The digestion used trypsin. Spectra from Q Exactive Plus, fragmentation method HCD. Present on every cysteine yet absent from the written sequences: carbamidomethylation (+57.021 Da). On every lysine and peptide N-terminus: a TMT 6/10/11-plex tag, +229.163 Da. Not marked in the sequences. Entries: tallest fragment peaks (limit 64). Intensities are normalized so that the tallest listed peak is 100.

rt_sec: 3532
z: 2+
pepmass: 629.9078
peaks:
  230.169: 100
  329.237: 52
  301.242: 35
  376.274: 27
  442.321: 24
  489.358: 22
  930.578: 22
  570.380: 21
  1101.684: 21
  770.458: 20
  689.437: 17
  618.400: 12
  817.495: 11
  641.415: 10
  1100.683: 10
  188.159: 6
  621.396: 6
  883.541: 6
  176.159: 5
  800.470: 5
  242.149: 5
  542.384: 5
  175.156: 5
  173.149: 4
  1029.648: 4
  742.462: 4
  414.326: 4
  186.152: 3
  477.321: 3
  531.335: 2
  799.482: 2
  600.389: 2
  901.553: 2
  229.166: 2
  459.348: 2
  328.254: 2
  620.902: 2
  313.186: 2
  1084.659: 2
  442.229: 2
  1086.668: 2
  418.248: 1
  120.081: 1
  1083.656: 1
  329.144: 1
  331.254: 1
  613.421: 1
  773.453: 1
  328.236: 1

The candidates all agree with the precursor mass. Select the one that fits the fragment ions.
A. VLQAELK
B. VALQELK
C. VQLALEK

A; VLQAELK.

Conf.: confident
Marked peaks: 230.169 (whole tag), 242.149 (internal-LQ), 301.242 (a(1)), 313.186 (internal-LQA), 329.144 (internal-QAE), 329.237 (b(1)), 376.274 (y(1)), 414.326 (a(2)), 442.229 (internal-LQAE), 442.321 (b(2)), 489.358 (y(2)), 542.384 (a(3)), 570.380 (b(3)), 600.389 (y(3)-H2O), 613.421 (a(4)), 618.400 (y(3)), 620.902 (prec-H2O(2+)), 621.396 (prec-NH3(2+)), 641.415 (b(4)), 689.437 (y(4)), 742.462 (a(5)), 770.458 (b(5)), 799.482 (y(5)-H2O), 800.470 (y(5)-NH3), 817.495 (y(5)), 883.541 (b(6)), 930.578 (y(6))